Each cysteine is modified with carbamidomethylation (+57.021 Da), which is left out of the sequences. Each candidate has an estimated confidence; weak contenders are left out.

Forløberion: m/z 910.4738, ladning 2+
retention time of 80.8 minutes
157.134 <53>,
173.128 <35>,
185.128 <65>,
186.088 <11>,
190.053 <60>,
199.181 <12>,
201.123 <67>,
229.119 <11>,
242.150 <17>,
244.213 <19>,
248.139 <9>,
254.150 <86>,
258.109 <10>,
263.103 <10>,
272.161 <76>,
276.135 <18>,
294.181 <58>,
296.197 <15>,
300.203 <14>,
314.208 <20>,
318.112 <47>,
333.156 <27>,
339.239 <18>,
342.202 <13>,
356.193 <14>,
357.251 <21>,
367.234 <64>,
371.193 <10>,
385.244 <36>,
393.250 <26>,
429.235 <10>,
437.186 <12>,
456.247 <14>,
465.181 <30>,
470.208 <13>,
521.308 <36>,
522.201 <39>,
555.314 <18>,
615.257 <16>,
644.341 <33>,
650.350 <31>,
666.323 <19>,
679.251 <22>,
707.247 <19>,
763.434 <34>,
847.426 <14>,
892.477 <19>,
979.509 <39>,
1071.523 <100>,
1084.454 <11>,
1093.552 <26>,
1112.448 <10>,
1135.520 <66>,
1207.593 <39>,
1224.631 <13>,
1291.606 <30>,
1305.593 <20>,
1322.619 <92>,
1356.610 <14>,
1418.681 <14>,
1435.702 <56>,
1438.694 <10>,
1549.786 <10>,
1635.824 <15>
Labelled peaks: [(1322.619, "y11"), (254.150, "b3-H2O"), (272.161, "b3"), (201.123, "int LS"), (185.128, "b2"), (367.234, "b4-H2O"), (294.181, "y2"), (1435.702, "y12"), (157.134, "a2"), (1207.593, "y10"), (979.509, "y8"), (385.244, "b4"), (521.308, "y4"), (173.128, "int LS-CO"), (763.434, "y6"), (650.350, "y5"), (1093.552, "y9"), (393.250, "y3"), (357.251, "a4"), (314.208, "int LSL"), (1305.593, "y11-NH3"), (892.477, "y7"), (296.197, "int LSL-H2O"), (1635.824, "y14"), (1418.681, "y12-NH3"), (456.247, "int LLDN"), (342.202, "int LLD"), (229.119, "int LD"), (371.193, "int LEQ"), (429.235, "int SLLD"), (258.109, "int EQ")]
Peptide matches:
  ALSLLDNNSELEQVFK (almost certain)
Molecular formula: C80H130N20O28
Monoisotopic mass: 1818.9363 Da
Precursor mass error: -1.8 ppm
Share of listed intensity explained: 59%
Backbone bonds with an ion: 13 of 15

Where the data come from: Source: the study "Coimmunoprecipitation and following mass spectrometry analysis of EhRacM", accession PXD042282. The sample derives from Entamoeba histolytica HM-1:IMSS. enzyme=trypsin. Instrument | Orbitrap Fusion Lumos.